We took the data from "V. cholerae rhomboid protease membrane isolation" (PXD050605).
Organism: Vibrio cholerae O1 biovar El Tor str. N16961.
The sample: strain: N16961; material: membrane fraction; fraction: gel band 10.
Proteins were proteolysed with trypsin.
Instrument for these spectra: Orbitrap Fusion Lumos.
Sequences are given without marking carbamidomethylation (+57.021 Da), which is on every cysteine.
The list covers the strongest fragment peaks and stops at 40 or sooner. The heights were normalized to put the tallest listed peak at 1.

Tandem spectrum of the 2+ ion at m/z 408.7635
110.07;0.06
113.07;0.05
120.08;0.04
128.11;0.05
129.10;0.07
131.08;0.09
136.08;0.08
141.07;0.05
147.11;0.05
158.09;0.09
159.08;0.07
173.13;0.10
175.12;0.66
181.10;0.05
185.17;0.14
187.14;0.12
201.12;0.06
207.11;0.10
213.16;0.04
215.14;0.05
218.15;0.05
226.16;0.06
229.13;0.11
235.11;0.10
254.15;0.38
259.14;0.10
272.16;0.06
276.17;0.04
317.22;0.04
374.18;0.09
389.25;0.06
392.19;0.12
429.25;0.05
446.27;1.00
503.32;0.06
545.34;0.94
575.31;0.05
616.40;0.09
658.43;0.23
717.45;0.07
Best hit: VTLSVVAK (90%)
Elemental formula: C37H69N9O11; Monoisotopic mass: 815.5117 Da; Explained intensity: 10%; Bond coverage: 6 of 7; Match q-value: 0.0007; Protein match: Protease, insulinase family/protease, insulinase family (VC_0554, Q9KUG7); Organism: Vibrio cholerae; Neutral mass: 815.512 Da; Order taken from the database: S4-V5
Fragment annotation:
m/z 147.11: y(1)
m/z 218.15: y(2)
m/z 317.22: y(3)
m/z 503.32: y(5)
m/z 616.40: y(6)
m/z 717.45: y(7)
m/z 201.12: b(2)
m/z 129.10: y(1)-H2O
m/z 173.13: a(2)